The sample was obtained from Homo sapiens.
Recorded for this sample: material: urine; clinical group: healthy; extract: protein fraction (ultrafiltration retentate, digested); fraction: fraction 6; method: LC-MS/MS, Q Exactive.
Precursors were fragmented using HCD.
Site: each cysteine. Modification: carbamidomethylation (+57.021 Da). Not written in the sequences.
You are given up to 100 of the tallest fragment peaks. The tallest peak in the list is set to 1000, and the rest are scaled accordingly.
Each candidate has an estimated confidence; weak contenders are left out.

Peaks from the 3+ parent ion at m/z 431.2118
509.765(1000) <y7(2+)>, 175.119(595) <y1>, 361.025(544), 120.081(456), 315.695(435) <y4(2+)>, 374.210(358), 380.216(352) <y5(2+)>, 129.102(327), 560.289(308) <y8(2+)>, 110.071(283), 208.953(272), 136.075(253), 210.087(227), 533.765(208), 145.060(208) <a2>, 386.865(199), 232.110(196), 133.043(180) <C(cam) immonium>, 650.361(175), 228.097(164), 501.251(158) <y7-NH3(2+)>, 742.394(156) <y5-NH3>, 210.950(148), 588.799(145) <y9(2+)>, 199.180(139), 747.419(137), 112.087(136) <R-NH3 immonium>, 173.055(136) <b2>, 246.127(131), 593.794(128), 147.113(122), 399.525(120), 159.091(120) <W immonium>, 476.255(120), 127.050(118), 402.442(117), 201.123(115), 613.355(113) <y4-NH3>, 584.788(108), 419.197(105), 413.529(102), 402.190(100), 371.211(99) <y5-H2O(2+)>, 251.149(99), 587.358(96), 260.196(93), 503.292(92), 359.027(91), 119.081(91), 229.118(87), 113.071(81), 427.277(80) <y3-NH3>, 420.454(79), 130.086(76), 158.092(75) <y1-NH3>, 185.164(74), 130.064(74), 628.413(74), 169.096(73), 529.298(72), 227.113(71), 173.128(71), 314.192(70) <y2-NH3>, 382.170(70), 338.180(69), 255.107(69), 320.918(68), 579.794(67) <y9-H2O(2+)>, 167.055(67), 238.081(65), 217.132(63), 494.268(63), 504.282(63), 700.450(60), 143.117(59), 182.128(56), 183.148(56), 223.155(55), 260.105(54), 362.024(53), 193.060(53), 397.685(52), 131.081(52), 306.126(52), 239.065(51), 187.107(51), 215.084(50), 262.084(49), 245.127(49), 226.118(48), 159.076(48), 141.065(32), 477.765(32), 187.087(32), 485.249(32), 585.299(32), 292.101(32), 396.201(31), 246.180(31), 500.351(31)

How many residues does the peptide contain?
10 residues in total.

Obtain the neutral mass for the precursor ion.
From (m/z − 1.00728) × 3 we get 1290.614 Da.

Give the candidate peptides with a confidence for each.
DGTCVEWLRR (near certain, 99%)